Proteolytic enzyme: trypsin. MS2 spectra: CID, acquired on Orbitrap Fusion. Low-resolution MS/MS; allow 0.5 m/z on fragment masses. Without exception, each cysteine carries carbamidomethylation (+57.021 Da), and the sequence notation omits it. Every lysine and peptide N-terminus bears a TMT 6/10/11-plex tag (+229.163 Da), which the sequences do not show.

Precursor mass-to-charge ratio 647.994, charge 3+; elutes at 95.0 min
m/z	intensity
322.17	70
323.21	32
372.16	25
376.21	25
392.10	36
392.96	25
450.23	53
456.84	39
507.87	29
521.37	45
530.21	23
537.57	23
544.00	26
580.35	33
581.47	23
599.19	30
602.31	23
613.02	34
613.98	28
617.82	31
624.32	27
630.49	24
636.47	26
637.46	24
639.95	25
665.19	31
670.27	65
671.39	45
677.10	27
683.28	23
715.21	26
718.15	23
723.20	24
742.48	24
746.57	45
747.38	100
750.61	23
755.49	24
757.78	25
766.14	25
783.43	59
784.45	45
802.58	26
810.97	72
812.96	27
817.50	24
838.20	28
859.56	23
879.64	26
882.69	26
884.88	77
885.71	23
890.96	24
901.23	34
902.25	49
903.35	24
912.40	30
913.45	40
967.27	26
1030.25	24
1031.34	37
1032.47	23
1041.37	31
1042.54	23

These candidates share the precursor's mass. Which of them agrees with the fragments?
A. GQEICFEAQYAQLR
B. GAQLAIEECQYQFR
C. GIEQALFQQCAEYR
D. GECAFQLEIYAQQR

B, sequence GAQLAIEECQYQFR.

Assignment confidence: 99%
Fragment ions:
322.17,y2
450.23,y3
613.02,y4
901.23,y6
1030.25,y7
580.35,y8++
599.19,b4
670.27,b5
783.43,b6
912.40,b7
456.84,b7++
1041.37,b8
521.37,b8++
665.19,b10++
746.57,b11++
810.97,b12++
884.88,b13++
723.20,y5-H2O
1042.54,b8 M+1